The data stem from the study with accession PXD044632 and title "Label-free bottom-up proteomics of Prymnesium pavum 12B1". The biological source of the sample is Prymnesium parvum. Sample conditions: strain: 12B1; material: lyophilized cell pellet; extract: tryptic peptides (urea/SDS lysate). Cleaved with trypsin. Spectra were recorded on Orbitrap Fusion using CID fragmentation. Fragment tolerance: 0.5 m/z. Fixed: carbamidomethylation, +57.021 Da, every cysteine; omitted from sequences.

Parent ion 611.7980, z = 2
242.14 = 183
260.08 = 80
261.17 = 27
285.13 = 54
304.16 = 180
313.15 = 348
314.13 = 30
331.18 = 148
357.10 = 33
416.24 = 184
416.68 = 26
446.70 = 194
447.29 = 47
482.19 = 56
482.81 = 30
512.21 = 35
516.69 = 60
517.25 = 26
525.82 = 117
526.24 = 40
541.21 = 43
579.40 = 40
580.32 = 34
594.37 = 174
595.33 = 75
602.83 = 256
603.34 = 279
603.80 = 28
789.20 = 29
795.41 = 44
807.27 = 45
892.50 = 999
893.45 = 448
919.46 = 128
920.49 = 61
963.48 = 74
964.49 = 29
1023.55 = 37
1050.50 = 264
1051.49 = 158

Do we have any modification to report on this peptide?
No.

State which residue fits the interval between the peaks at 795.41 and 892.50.
Measured gap 97.09 versus residue mass 97.05: a match to proline (P).

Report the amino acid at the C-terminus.
K = lysine.

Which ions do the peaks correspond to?
416.24 = y4; 579.40 = y5 +Y; 795.41 = y7 +DT; 892.50 = y8 +P; 446.70 = y8²⁺; 963.48 = y9 +A; 482.19 = y9²⁺; 1050.50 = y10 +S; 525.82 = y10²⁺; 260.08 = b3 +TAS; 331.18 = b4 +A; 807.27 = b8; 242.14 = b3-H2O; 313.15 = b4-H2O; 602.83 = parent-H2O²⁺; 893.45 = y8 iso1; 964.49 = y9 iso1; 1051.49 = y10 iso1

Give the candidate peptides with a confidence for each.
TASAPDTYPATK (99%)